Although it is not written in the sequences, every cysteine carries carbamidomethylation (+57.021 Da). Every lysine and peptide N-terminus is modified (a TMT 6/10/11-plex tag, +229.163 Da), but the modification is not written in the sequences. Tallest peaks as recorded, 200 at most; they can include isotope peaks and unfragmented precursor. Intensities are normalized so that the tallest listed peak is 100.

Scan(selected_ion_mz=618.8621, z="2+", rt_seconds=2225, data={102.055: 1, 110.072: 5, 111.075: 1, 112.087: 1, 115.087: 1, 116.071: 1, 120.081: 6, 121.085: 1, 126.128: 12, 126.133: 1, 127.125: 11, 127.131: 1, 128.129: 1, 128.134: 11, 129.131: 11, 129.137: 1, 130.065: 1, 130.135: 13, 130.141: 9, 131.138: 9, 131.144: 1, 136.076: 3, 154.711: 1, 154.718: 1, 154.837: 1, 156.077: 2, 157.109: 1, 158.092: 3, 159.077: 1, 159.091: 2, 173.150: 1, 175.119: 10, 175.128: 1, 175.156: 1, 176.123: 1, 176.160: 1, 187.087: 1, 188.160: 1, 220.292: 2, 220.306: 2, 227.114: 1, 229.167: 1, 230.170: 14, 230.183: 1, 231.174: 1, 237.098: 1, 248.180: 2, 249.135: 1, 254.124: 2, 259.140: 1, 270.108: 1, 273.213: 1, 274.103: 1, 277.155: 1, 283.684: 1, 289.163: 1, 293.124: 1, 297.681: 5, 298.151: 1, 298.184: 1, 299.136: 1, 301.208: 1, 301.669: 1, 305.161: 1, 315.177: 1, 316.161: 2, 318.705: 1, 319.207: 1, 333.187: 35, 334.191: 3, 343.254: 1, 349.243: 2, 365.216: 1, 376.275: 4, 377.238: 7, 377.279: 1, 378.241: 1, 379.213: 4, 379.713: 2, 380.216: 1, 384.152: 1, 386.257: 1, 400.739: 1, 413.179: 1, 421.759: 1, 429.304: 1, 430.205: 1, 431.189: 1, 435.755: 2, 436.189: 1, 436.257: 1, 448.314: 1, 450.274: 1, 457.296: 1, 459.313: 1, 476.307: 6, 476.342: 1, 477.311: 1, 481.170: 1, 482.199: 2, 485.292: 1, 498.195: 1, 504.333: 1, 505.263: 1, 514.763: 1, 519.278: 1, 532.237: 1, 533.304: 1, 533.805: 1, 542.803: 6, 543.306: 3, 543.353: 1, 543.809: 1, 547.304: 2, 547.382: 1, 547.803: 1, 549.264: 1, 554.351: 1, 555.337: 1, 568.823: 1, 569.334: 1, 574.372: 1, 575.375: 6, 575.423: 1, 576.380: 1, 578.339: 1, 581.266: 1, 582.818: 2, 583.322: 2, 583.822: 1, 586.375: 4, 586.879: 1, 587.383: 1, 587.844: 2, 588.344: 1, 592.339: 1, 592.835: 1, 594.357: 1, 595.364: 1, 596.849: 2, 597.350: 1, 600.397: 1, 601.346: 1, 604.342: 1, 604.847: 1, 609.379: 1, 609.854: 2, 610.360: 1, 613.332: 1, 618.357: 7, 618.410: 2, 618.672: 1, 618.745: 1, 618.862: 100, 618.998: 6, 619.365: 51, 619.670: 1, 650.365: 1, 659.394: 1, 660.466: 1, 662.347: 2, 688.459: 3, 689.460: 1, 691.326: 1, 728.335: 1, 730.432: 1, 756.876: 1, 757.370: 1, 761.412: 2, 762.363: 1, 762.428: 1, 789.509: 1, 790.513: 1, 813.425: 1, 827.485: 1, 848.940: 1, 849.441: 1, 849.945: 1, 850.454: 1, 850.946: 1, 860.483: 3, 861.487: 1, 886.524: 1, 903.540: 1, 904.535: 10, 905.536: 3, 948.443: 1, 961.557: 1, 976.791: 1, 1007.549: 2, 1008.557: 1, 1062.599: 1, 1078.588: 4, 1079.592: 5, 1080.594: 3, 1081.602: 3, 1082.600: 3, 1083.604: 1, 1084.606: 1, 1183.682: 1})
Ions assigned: 175.119 [y1 +R], 333.187 [y3 +GT], 549.264 [y5 +TD], 662.347 [y6 +I], 761.412 [y7 +V], 860.483 [y8 +V], 377.238 [b1 +F], 476.307 [b2 +V], 575.375 [b3 +V], 688.459 [b4 +I], 789.509 [b5 +T], 904.535 [b6 +D], 961.557 [b7 +G], 1062.599 [b8 +T], 157.109 [y1-H2O], 158.092 [y1-NH3], 259.140 [y2-NH3], 315.177 [y3-H2O], 316.161 [y3-NH3], 430.205 [y4-H2O], 431.189 [y4-NH3], 532.237 [y5-NH3], 886.524 [b6-H2O], 349.243 [a1], 448.314 [a2], 547.382 [a3], 660.466 [a4], 609.854 [precursor-H2O++], 618.862 [precursor++], 159.077 [internal GT], 274.103 [internal TDG], 112.087 [R-NH3 immonium], 120.081 [F immonium], 230.170 [tag ion], 126.128 [reporter ion], 126.133 [reporter ion], 127.125 [reporter ion], 127.131 [reporter ion], 128.129 [reporter ion], 128.134 [reporter ion], 129.131 [reporter ion], 129.137 [reporter ion], 130.135 [reporter ion], 130.141 [reporter ion], 131.138 [reporter ion], 131.144 [reporter ion], 121.085 [F immonium isotope], 176.123 [y1 isotope], 231.174 [tag ion isotope], 334.191 [y3 isotope], 378.241 [b1 isotope], 477.311 [b2 isotope], 576.380 [b3 isotope], 610.360 [precursor-H2O++ isotope], 619.365 [precursor++ isotope], 689.460 [b4 isotope], 790.513 [b5 isotope], 861.487 [y8 isotope], 905.536 [b6 isotope]
Likeliest peptide: FVVITDGTR
Confidence: secure, 99%
Formula: C53[13C]4H94N13[15N]O16
Calculated mass: 1235.7077 Da
Cleavages seen: 8 of 8
Taxon: Oceanidesulfovibrio marinus
Measured neutral mass: 1235.710 Da

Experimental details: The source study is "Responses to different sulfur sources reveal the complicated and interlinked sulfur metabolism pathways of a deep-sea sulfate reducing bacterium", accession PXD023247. This sample is of Oceanidesulfovibrio marinus origin. Conditions of this sample: run type: fraction series; strain: CS1; material: cells. The proteins had been digested by trypsin. MS/MS on Q Exactive Plus, fragmentation by HCD.